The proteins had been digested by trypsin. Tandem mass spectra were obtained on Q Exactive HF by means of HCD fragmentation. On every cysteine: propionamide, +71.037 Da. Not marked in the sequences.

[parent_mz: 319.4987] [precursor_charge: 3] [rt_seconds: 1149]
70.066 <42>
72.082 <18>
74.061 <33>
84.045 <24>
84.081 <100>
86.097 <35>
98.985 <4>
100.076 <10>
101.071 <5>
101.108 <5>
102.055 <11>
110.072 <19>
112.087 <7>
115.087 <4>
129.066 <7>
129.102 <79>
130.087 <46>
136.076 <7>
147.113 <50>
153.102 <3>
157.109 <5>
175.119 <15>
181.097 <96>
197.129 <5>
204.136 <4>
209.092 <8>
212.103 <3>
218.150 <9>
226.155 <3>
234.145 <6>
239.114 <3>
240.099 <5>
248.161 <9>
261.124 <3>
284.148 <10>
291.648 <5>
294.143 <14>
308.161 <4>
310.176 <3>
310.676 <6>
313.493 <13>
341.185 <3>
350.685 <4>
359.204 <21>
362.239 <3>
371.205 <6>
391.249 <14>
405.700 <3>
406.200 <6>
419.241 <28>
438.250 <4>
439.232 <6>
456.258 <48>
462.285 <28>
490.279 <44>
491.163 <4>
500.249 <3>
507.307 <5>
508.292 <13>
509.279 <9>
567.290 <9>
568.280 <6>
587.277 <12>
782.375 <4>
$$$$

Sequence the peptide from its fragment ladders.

The precursor ion (m/z 319.4987, charge 3+) has a neutral mass of 955.474 Da.

y-ion ladder, read starting at the C-terminus, from H2O plus a proton (19.018):
y1 147.113: +128.095 = K
y2 234.145: +87.032 = S
y3 371.205: +137.060 = H
y4 500.249: +129.044 = E
y5 587.277: +87.028 = S
Going from the last y ion to the whole peptide (MH+): 369.20 = an unassigned stretch

What the steps support is [369.20]SEHSK; they leave the rest open.

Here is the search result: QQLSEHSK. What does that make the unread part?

The gap of 369.20 is QQL, calculated 369.201.
Its calculated mass is 955.472 Da, and the precursor gives 955.474.

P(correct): 0.99
Peak assignments: 147.113 [y(1) +K]; 74.061 [y(1)^2]; 234.145 [y(2) +S]; 371.205 [y(3) +H]; 500.249 [y(4) +E]; 587.277 [y(5) +S]; 294.143 [y(5)^2]; 350.685 [y(6)^2 +L]; 129.102 [y(1)-H2O]; 130.087 [y(1)-NH3]; 406.200 [y(7)-NH3^2]; 239.114 [b(2)-H2O]; 240.099 [b(2)-NH3]; 439.232 [b(4)-H2O]; 568.280 [b(5)-H2O]; 101.071 [a(1)]; 313.493 [prec-H2O^3]; 84.045 [imm E-H2O]; 84.081 [imm K-NH3]; 86.097 [imm L/I]; 101.108 [imm K]; 102.055 [imm E]; 110.072 [imm H]